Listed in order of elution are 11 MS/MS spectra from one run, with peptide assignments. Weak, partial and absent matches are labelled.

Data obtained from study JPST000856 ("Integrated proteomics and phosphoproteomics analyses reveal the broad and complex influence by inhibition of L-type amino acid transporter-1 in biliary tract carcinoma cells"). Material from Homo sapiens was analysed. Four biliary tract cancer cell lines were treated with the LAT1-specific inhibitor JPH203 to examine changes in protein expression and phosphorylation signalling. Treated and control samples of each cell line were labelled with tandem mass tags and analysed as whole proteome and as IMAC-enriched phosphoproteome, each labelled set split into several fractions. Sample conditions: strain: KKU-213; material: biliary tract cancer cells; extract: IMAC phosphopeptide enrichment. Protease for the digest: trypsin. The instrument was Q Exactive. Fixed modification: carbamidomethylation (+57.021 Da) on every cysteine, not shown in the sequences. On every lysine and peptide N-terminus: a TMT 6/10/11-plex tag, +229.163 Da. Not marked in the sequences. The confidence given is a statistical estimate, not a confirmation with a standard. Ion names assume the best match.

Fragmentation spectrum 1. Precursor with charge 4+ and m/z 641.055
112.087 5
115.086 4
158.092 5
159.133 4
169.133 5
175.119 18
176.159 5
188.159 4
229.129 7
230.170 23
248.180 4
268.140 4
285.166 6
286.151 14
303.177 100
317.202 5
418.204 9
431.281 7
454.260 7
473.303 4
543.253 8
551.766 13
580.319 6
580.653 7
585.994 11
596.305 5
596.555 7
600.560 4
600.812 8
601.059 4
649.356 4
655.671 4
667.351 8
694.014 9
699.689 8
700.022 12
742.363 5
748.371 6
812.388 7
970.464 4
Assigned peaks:
ion	m/z
y1+	175.119
y2+	303.177
y3+	418.204
b1+	317.202
b2+	473.303
y1-NH3+	158.092
y2-H2O+	285.166
y2-NH3+	286.151
y7-CH4SO+	812.388
b7-H3PO4++	551.766
Imm-R-NH3	112.087
cleaved tag	230.170
Peptide call: SRS(+79.97)CREDQKPVM(+15.99)DDQR
Posterior probability: 85%
Competing matches: another sequence or form (15%)
Mods: phosphorylation on S3 and oxidation on M12
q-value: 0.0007

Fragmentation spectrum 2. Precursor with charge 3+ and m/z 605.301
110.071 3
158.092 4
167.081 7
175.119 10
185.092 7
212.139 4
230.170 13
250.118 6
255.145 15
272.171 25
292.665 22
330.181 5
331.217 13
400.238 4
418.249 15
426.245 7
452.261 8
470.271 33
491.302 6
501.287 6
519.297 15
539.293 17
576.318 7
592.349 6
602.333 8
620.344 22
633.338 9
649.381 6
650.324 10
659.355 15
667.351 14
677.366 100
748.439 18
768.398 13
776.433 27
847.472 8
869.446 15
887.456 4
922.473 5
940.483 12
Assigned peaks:
ion	m/z
y1+	175.119
y2+	272.171
y4+	470.271
b1+	331.217
b2+	418.249
b3+	519.297
b4+	620.344
b5+	677.366
b6+	776.433
b7+	847.472
y1-NH3+	158.092
y2-NH3+	255.145
y4-H2O+	452.261
y5-H3PO4+	539.293
y6-H3PO4+	667.351
y7-H3PO4+	768.398
y8-H3PO4+	869.446
y9-H3PO4+	940.483
b2-H2O+	400.238
b3-H2O+	501.287
b4-H2O+	602.333
b5-H2O+	659.355
a3+	491.302
a4+	592.349
a6+	748.439
cleaved tag	230.170
Peptide call: TSTTGVATTQS(+79.97)PTPR
Posterior probability: 90%
Competing matches: TSTTGVATTQSPT(+79.97)PR (5%)
Localization is not certain.
Mods: phosphorylation on S11

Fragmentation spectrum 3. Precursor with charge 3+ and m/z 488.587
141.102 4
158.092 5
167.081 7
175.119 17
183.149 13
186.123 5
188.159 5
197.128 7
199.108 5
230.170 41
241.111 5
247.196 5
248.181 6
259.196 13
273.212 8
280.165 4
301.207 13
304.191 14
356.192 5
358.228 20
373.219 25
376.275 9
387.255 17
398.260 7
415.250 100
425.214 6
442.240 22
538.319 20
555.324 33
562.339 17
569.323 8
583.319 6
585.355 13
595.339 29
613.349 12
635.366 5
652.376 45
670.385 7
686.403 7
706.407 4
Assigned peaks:
ion	m/z
y1+	175.119
y3+	373.219
b1+	301.207
b2+	358.228
b3+	415.250
b5+	613.349
y1-NH3+	158.092
y3-NH3+	356.192
y4-H3PO4+	442.240
y5-H3PO4+	555.324
y6-H3PO4+	652.376
b5-H2O+	595.339
a1+	273.212
a3+	387.255
a5+	585.355
internal-PT	199.108
cleaved tag	230.170
Peptide call: AGGPTTPLS(+79.97)PTR
Posterior probability: 95%
Competing matches: none in contention
Mods: phosphorylation on S9
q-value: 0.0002

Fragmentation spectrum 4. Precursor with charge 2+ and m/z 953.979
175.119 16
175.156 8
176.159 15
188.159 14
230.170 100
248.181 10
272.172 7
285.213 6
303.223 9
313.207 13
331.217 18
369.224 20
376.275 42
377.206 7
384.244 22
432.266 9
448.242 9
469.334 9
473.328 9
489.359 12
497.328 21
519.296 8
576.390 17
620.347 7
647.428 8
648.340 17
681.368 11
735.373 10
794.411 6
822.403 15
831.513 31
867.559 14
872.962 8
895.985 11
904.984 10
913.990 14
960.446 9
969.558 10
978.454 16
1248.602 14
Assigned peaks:
ion	m/z
y1+	376.275
y2+	489.359
y3+	576.390
y4+	647.428
y6+	831.513
b1+	331.217
b2+	432.266
b3+	519.296
b4+	648.340
b5+	735.373
b6+	822.403
b8-H3PO4+	978.454
a1+	303.223
a4+	620.347
a6+	794.411
prec-H3PO4++	904.984
cleaved tag	230.170
Peptide call: TTSESSSS(+79.97)PSASLK
Posterior probability: 85%
Competing matches: TTSESSS(+79.97)SPSASLK (10%)
Localization is not certain.
Mods: phosphorylation on S8
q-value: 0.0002

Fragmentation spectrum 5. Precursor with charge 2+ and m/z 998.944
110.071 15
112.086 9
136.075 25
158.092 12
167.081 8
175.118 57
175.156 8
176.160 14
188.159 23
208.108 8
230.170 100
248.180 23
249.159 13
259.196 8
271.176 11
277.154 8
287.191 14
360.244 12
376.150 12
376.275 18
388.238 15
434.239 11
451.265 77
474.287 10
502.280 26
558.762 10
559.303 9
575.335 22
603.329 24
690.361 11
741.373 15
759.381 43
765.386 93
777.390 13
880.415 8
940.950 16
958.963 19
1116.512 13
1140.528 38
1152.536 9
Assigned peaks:
ion	m/z
y1+	175.118
y3+	451.265
y7+	765.386
y8+	880.415
y10+	1140.528
b1+	287.191
b2+	388.238
b3+	502.280
b4+	603.329
b5+	690.361
y1-NH3+	158.092
y2-NH3+	271.176
y3-NH3+	434.239
b6-H3PO4+	759.381
a1+	259.196
a2+	360.244
a3+	474.287
a4+	575.335
internal-YL-CO	249.159
internal-YL	277.154
internal-PYD	376.150
Imm-R-NH3	112.086
Imm-Y	136.075
cleaved tag	230.170
Peptide call: GTNTSS(+79.97)PYDAGADYLR
Posterior probability: 98%
Competing matches: none in contention
Mods: phosphorylation on S6
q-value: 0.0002

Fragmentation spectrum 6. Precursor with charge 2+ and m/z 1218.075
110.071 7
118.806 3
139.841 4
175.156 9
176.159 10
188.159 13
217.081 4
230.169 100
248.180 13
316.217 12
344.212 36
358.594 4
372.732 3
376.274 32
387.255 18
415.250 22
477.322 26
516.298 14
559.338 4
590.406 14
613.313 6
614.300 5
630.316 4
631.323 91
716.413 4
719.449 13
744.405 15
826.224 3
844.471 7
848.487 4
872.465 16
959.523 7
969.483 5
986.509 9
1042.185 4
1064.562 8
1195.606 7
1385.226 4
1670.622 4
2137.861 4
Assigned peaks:
ion	m/z
y1+	376.274
y2+	477.322
y3+	590.406
y4+	719.449
y5+	848.487
y7+	1064.562
y8+	1195.606
b1+	344.212
b2+	415.250
b3+	516.298
b4+	631.323
b5+	744.405
b6+	872.465
b7+	986.509
y6-H2O+	959.523
b4-H2O+	613.313
b4-NH3+	614.300
b7-NH3+	969.483
a1+	316.217
a2+	387.255
a5+	716.413
a6+	844.471
internal-TD	217.081
cleaved tag	230.169
Peptide call: NATDLQNSS(+79.97)MSEEELTK
Posterior probability: 55%
Competing matches: NATDLQNS(+79.97)SMSEEELTK (45%)
Localization is not certain.

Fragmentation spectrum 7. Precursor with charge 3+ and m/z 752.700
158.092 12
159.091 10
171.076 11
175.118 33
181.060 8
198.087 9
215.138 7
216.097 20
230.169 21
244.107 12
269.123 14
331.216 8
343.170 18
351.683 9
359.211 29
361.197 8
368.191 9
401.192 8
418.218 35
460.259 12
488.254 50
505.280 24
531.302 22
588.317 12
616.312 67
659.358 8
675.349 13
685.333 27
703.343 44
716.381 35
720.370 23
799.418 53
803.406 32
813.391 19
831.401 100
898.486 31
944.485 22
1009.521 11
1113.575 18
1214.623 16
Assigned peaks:
ion	m/z
y1+	175.118
y2+	361.197
y3+	418.218
y4+	531.302
y5+	659.358
y6+	716.381
b1+	359.211
b2+	488.254
b3+	616.312
b4+	703.343
b5+	831.401
b6+	944.485
y1-NH3+	158.092
y3-NH3+	401.192
y7-H3PO4+	799.418
y8-H3PO4+	898.486
y10-H3PO4+	1113.575
y11-H3PO4+	1214.623
b4-H2O+	685.333
b5-H2O+	813.391
a1+	331.216
a2+	460.259
a3+	588.317
a4+	675.349
a5+	803.406
internal-QS-H2O	198.087
internal-IT	215.138
internal-QS	216.097
internal-GW	244.107
Imm-W	159.091
cleaved tag	230.169
Peptide call: EEQSQITSQVT(+79.97)GQIGWR
Posterior probability: 99%
Competing matches: none in contention
Mods: phosphorylation on T11

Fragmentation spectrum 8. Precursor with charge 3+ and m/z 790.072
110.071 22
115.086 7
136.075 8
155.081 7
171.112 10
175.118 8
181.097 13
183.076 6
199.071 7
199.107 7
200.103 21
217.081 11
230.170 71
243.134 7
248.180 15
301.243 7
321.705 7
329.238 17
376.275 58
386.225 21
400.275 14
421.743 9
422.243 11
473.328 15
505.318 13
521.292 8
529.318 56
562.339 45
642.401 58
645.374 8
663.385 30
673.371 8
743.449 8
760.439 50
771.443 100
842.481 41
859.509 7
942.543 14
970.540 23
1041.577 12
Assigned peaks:
ion	m/z
y1+	376.275
y2+	505.318
y3+	562.339
y4+	663.385
y5+	760.439
b1+	329.238
b2+	400.275
b3+	529.318
b4+	642.401
b5+	771.443
b6+	842.481
b7+	970.540
b8+	1041.577
y4-H2O+	645.374
y6-H3PO4++	422.243
y7-H3PO4+	942.543
a1+	301.243
a5+	743.449
internal-PT-CO	171.112
internal-PT-H2O	181.097
internal-SE-H2O	199.071
internal-PT	199.107
internal-AQ	200.103
internal-SE	217.081
internal-EL	243.134
cleaved tag	230.170
Peptide call: VAELEAQAASEVT(+79.97)PTGEK
Posterior probability: 98%
Competing matches: none in contention
Mods: phosphorylation on T13

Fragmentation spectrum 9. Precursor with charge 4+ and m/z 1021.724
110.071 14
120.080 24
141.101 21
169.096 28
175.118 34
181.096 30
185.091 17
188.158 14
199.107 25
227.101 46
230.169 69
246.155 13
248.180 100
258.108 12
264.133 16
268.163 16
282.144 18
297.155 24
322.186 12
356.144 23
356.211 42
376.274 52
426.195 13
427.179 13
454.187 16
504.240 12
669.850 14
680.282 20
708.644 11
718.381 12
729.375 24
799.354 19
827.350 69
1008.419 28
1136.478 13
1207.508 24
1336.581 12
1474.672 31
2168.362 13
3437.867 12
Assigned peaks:
ion	m/z
y1+	175.118
y2+	246.155
y4+	504.240
y9+	1008.419
y10+	1136.478
y11+	1207.508
y14+	1474.672
b2+	454.187
b4+	680.282
b5+	827.350
b2-H3PO4+	356.211
b5-H3PO4+	729.375
a2+	426.195
a5+	799.354
internal-PAV	268.163
internal-PAQ	297.155
internal-PEE	356.144
internal-PEEA	427.179
Imm-F	120.080
cleaved tag	230.169
Peptide call: GS(+79.97)PEFPAQETPTTFPEEAPTVSPAVAQSNSSEEEAR
Posterior probability: 90%
Competing matches: none in contention
Mods: phosphorylation on S2
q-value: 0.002

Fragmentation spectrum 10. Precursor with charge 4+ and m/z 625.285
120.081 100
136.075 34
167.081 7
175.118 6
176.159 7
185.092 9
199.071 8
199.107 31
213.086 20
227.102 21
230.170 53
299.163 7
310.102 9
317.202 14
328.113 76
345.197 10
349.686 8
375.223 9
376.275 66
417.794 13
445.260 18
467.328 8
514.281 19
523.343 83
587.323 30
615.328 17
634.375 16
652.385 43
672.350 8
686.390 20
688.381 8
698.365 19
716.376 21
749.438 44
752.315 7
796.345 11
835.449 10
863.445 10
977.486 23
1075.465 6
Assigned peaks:
ion	m/z
y1+	376.275
y2+	523.343
y3+	652.385
y4+	749.438
y4++	375.223
b1+	317.202
b2+	445.260
b7+	1075.465
y3-H2O+	634.375
b3-H3PO4+	514.281
b4-H3PO4+	615.328
b5-H3PO4+	716.376
b5-H2O+	796.345
b6-H3PO4+	863.445
b7-H3PO4+	977.486
internal-PD-CO	185.092
internal-EP-CO	199.107
internal-PD	213.086
internal-EP	227.102
internal-PDD	328.113
Imm-F	120.081
cleaved tag	230.170
Peptide call: SQS(+79.97)TTFNPDDMSEPEFK
Posterior probability: 85%
Competing matches: SQST(+79.97)TFNPDDMSEPEFK (10%)
Localization is not certain.
Mods: phosphorylation on S3

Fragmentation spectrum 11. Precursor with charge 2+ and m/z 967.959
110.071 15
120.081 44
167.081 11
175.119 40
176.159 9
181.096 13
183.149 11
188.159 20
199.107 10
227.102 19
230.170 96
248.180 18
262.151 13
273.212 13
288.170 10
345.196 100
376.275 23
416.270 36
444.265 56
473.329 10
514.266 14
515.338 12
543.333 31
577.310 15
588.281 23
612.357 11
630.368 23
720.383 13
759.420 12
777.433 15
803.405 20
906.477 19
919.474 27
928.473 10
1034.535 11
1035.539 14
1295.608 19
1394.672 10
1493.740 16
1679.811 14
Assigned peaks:
ion	m/z
y1+	175.119
y2+	262.151
b1+	345.196
b2+	444.265
b3+	543.333
b4+	630.368
b5+	777.433
b6+	906.477
b7+	1034.535
y5-H3PO4+	577.310
y7-H3PO4+	803.405
b4-H2O+	612.357
b5-H2O+	759.420
a2+	416.270
a3+	515.338
internal-PE-CO	199.107
internal-PE	227.102
Imm-F	120.081
cleaved tag	230.170
Peptide call: DVVSFEQPEFS(+79.97)VSR
Posterior probability: 85%
Competing matches: DVVSFEQPEFSVS(+79.97)R (10%)
Localization is not certain.
Mods: phosphorylation on S11
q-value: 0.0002